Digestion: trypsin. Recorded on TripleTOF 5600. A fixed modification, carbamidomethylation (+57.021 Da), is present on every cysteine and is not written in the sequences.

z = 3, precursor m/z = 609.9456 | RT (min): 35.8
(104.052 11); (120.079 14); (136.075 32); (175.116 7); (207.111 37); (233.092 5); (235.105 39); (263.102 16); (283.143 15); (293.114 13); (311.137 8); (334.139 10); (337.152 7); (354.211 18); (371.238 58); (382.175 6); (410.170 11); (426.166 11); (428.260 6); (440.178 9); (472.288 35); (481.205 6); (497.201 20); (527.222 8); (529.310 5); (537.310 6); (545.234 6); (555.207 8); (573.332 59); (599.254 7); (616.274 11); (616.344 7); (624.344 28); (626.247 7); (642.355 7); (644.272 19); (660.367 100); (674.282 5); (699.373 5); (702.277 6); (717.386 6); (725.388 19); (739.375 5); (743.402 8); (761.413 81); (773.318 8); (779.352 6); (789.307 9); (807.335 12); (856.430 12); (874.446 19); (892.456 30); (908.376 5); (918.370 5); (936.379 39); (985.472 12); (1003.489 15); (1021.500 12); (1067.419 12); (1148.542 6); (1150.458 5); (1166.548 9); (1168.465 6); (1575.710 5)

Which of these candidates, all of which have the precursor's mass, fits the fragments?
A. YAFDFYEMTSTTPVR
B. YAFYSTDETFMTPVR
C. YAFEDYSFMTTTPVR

Answer: A
Looking at matched b and y ions, we get 16 for A, 6 for B and 8 for C.

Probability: 0.99
Interpreted peaks: {"104.052": "Imm-M", "120.079": "Imm-F", "136.075": "Imm-Y", "175.116": "y1", "207.111": "a2", "235.105": "b2", "263.102": "internal FD", "283.143": "internal FY-CO", "293.114": "internal YE", "311.137": "internal FY", "334.139": "internal AFD", "354.211": "y3-NH3", "371.238": "y3", "382.175": "b3", "410.170": "internal FDF", "426.166": "internal DFY", "440.178": "internal FYE", "472.288": "y4", "481.205": "internal AFDF", "497.201": "b4", "555.207": "internal DFYE", "573.332": "y5", "616.274": "a5", "642.355": "y6-H2O", "644.272": "b5", "660.367": "y6", "743.402": "y7-H2O", "761.413": "y7", "807.335": "b6", "874.446": "y8-H2O", "892.456": "y8", "908.376": "a7", "918.370": "b7-H2O", "936.379": "b7", "1003.489": "y9-H2O", "1021.500": "y9", "1067.419": "b8", "1150.458": "b9-H2O", "1166.548": "y10-H2O", "1168.465": "b9", "1575.710": "y13-H2O"}